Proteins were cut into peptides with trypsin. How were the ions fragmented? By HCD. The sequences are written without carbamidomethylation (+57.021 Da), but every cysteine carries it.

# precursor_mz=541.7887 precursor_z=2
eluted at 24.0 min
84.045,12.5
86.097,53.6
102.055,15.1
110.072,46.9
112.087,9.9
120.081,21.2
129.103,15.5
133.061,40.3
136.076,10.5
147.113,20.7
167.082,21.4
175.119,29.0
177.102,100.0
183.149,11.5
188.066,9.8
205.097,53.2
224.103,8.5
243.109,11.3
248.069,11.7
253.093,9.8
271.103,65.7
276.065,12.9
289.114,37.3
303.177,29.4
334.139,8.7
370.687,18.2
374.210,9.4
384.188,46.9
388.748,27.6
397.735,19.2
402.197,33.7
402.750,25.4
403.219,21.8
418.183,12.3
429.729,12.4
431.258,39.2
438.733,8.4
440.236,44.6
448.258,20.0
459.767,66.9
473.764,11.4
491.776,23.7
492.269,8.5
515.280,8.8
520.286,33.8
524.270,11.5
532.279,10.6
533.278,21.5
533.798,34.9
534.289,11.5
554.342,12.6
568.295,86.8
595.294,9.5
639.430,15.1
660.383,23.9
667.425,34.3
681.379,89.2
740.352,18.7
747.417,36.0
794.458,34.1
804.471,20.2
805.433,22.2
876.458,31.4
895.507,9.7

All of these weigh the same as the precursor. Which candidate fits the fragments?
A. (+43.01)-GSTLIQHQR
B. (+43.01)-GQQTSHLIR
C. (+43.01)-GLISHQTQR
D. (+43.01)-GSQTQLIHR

(+43.01)-GSTLIQHQR, option A. Matched b and y ions per candidate: 14 for A, 2 for B, 4 for C and 5 for D.

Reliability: 0.99
Peak labels: Imm-Q-NH3 84.05, Imm-L/I 86.10, Imm-H 110.07, Imm-R-NH3 112.09, y1 175.12, b2 188.07, b3-H2O 271.10, b3 289.11, y2 303.18, b4-H2O 384.19, y6²⁺ 397.74, b4 402.20, y3 440.24, y7²⁺ 448.26, y8²⁺ 491.78, b5 515.28, precursor-NH3²⁺ 533.28, y4 568.30, y5 681.38, y6 794.46, y7 895.51